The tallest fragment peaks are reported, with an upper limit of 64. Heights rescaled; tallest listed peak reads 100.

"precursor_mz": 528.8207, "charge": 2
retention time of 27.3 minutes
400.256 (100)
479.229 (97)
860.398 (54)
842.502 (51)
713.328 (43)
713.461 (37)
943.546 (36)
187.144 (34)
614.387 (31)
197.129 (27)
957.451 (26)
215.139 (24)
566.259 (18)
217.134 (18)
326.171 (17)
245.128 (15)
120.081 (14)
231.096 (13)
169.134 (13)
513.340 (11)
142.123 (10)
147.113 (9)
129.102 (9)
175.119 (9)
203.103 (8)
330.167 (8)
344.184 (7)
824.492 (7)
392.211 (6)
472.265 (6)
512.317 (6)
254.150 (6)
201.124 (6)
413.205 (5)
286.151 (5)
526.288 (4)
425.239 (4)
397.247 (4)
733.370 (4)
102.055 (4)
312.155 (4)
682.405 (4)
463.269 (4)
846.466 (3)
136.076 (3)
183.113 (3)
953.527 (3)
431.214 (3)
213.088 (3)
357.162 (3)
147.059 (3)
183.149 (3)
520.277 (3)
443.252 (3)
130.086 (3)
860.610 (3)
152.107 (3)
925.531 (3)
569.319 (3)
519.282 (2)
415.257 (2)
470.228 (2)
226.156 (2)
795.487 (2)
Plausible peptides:
* ITEVTIPGVK - near certain
PTMs: none
Molecular formula: C48H85N11O15
Calculated mass: 1055.6227 Da
Error: +4.0 ppm
Bond coverage: 7 of 9
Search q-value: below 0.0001
Protein match: Fumarate hydratase class II (fumC, F0RAG1)
Location: 157-166
Protein's organism: Cellulophaga lytica
Observed mass: 1055.627 Da
Residues the ladder does not order: P7-V9
Assignments:
400.256 (100) [y4]
479.229 (97) [none]
860.398 (54) [none]
842.502 (51) [y8]
713.328 (43) [none]
713.461 (37) [y7]
943.546 (36) [y9]
187.144 (34) [a2]
614.387 (31) [y6]
197.129 (27) [b2-H2O]
957.451 (26) [none]
215.139 (24) [b2]
566.259 (18) [none]
217.134 (18) [none]
326.171 (17) [b3-H2O]
245.128 (15) [none]
120.081 (14) [none]
231.096 (13) [int TE]
169.134 (13) [none]
513.340 (11) [y5]
142.123 (10) [none]
147.113 (9) [y1]
129.102 (9) [y1-H2O]
175.119 (9) [none]
203.103 (8) [int TE-CO]
330.167 (8) [int TEV]
344.184 (7) [b3]
824.492 (7) [y8-H2O]
392.211 (6) [none]
472.265 (6) [none]
512.317 (6) [none]
254.150 (6) [int PGV]
201.124 (6) [int VT]
413.205 (5) [none]
286.151 (5) [none]
526.288 (4) [b5-H2O]
425.239 (4) [b4-H2O]
397.247 (4) [none]
733.370 (4) [none]
102.055 (4) [imm(E)]
312.155 (4) [int TEV-H2O]
682.405 (4) [none]
463.269 (4) [y9-H2O++]
846.466 (3) [none]
136.076 (3) [none]
183.113 (3) [int VT-H2O]
953.527 (3) [none]
431.214 (3) [int TEVT]
213.088 (3) [int TE-H2O]
357.162 (3) [none]
147.059 (3) [none]
183.149 (3) [none]
520.277 (3) [none]
443.252 (3) [b4]
130.086 (3) [y1-NH3]
860.610 (3) [none]
152.107 (3) [none]
925.531 (3) [y9-H2O]
569.319 (3) [none]
519.282 (2) [none]
415.257 (2) [a4]
470.228 (2) [none]
226.156 (2) [none]
795.487 (2) [none]

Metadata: Species in the dataset: Cellulophaga lytica and Pseudosulfitobacter pseudonitzschiae. Experimental condition: material: cells from agar colonies; medium: RMAR agar (1.2% agar). Enzyme used for proteolysis: trypsin. Fragment spectra were generated by HCD and measured on Orbitrap Exploris 480.